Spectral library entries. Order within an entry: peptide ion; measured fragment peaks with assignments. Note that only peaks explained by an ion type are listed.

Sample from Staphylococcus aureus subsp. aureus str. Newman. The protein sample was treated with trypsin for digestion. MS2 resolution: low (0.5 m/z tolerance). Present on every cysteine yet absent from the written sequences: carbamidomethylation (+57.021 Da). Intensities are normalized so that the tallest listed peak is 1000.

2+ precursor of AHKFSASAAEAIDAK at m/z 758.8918
337.22/87 b(3)
466.26/111 b(4)-H2O
484.35/252 b(4)
485.41/87 b(4) iso1
571.34/89 b(5)
642.38/194 b(6)
646.36/156 y(6)
650.54/137 b(13)^2
655.01/1000 y(13)^2
723.48/397 y(14)^2
729.46/274 b(7)
749.89/301 parent-H2O^2
788.50/86 y(8)
800.53/128 b(8)
875.60/210 y(9)
946.57/207 y(10)
1000.56/120 b(10)
1033.60/522 y(11)
1034.54/206 y(11) iso1
1180.64/900 y(12)
1181.66/462 y(12) iso1
1184.67/198 b(12)
1185.59/115 b(12) iso1
1299.70/228 b(13)
1300.78/138 b(13) iso1
1308.85/299 y(13)
1309.77/177 y(13) iso1
Posterior probability: 0.99

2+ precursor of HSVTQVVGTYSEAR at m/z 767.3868
225.14/28 b(2)
462.43/25 y(4)
553.40/33 b(5)
625.41/46 y(5)
634.42/72 b(6)-H2O
652.44/111 b(6)
653.42/31 b(6) iso1
726.49/56 y(6)
733.58/69 b(7)-H2O
751.48/130 b(7)
758.66/1000 parent-H2O^2
783.46/281 y(7)
784.50/95 y(7) iso1
882.53/284 y(8)
883.50/114 y(8) iso1
909.60/29 b(9)
981.60/140 y(9)
982.58/65 y(9) iso1
1109.72/56 y(10)
1110.66/35 y(10) iso1
1210.81/181 y(11)
1211.74/112 y(11) iso1
1270.70/28 b(12)-H2O
1288.89/38 b(12)
1309.82/129 y(12)
1310.85/90 y(12) iso1
1396.89/57 y(13)
1397.96/39 y(13) iso1
Posterior probability: 0.99

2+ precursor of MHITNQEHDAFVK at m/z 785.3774
269.07/450 b(2)
382.19/321 b(3)
464.34/289 y(4)
579.43/180 y(5)
589.33/463 b(10)^2
651.37/450 y(11)^2
663.01/837 b(11)^2
712.61/732 b(12)^2
716.47/306 y(6)
719.81/555 y(12)^2
725.31/182 b(6)
776.63/672 parent-H2O^2
845.40/194 y(7)
854.40/180 b(7)
973.53/151 y(8)
991.50/163 b(8)
1087.59/258 y(9)
1106.50/377 b(9)
1107.55/172 b(9) iso1
1188.59/1000 y(10)
1189.59/452 y(10) iso1
1301.69/678 y(11)
1302.75/375 y(11) iso1
1324.69/236 b(11)
1325.72/163 b(11) iso1
1423.63/160 b(12)
Posterior probability: 0.99

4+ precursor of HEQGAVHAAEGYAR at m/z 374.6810
136.03/133 imm Y
175.13/485 y(1)
198.15/61 b(3)^2
205.23/58 y(3)^2
233.56/123 y(4)^2
239.03/49 a(2)
246.17/269 y(2)
262.26/119 b(5)^2
368.22/409 y(11)^3
451.17/169 b(9)^2
466.31/326 y(4)
478.37/159 y(9)-H2O^2
515.83/1000 b(10)^2
544.30/361 b(11)^2
Posterior probability: 0.99